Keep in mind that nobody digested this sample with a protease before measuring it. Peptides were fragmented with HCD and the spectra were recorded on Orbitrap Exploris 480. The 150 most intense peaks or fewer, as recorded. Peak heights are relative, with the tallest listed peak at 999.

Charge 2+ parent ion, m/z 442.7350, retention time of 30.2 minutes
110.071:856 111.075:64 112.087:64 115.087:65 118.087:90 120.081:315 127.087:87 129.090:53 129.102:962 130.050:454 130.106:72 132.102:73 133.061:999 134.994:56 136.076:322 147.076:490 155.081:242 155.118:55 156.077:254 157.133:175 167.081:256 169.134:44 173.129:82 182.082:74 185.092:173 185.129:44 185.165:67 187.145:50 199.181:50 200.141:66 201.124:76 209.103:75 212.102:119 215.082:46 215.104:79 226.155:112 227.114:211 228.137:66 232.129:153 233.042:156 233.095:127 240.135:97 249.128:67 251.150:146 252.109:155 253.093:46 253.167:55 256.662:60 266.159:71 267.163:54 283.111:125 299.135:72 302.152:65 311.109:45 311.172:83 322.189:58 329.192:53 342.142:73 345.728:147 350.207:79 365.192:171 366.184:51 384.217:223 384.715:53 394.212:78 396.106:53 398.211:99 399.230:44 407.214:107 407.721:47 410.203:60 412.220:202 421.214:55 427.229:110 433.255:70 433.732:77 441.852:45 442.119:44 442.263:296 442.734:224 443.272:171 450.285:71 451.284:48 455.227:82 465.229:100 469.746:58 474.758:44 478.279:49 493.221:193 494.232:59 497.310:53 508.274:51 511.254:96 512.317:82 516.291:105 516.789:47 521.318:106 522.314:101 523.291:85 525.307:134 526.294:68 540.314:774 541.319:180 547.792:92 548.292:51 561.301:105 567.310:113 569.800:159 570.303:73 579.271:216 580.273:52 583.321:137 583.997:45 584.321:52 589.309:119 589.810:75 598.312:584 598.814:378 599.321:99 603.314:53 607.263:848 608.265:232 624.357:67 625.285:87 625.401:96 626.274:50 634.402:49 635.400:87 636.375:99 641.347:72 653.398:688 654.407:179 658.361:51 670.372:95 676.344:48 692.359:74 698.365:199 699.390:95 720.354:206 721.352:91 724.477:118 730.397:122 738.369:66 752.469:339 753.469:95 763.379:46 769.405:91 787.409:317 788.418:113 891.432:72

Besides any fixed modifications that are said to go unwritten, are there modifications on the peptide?
Negative.

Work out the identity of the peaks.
{"227.114": "y2", "342.142": "y3", "455.227": "y4", "583.321": "y5", "730.397": "y6", "787.409": "y7", "394.212": "y7^2+", "155.081": "b2", "302.152": "b3", "658.361": "b6", "398.211": "b7^2+", "209.103": "y2-H2O", "769.405": "y7-H2O", "526.294": "b5-NH3", "127.087": "a2", "433.732": "parent-H2O^2+", "442.734": "parent^2+", "110.071": "imm H", "120.081": "imm F", "111.075": "imm H isotope", "584.321": "y5 isotope", "788.418": "y7 isotope"}

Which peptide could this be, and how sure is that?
{"PGFKLDHA": 0.99}